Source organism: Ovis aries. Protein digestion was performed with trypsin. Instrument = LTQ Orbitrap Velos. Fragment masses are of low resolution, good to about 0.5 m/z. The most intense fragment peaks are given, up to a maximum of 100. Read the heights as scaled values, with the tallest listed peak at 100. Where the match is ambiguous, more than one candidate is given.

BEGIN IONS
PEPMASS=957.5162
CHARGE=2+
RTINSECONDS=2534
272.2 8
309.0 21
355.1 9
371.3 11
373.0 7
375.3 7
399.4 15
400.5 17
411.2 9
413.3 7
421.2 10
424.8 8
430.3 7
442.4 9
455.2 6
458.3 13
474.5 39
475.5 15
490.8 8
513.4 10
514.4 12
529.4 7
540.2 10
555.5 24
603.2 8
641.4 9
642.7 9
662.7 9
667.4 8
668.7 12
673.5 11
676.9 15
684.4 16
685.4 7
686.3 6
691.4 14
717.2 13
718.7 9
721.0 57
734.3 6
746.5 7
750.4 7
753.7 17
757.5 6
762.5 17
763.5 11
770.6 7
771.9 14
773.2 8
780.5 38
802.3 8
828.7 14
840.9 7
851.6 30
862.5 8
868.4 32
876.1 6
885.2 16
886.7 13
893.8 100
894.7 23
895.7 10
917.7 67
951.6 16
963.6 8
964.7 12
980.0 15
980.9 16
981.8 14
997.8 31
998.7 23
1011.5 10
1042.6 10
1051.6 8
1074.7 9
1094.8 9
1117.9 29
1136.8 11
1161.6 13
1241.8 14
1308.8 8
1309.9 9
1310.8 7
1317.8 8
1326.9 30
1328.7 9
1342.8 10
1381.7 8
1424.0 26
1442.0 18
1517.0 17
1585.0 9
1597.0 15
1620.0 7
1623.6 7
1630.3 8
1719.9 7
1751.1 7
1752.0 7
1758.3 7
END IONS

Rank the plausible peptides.
RIERELAEAQEDTILK (confidence 99%)

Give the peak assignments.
[(371.3, "a3"), (399.4, "b3"), (474.5, "y4"), (475.5, "y4+i"), (555.5, "b4"), (667.4, "b5-NH3"), (684.4, "b5"), (685.4, "b5+i"), (718.7, "y6"), (721.0, "b12^2"), (780.5, "b6-NH3"), (851.6, "b7-NH3"), (868.4, "b7"), (917.7, "y8"), (997.8, "b8"), (998.7, "b8+i"), (1117.9, "y10"), (1308.8, "b11-NH3"), (1342.8, "y12-NH3"), (1424.0, "b12-NH3"), (1751.1, "b15-NH3"), (1752.0, "b15-NH3+i")]

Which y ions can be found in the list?
y4, y6, y8 and y10.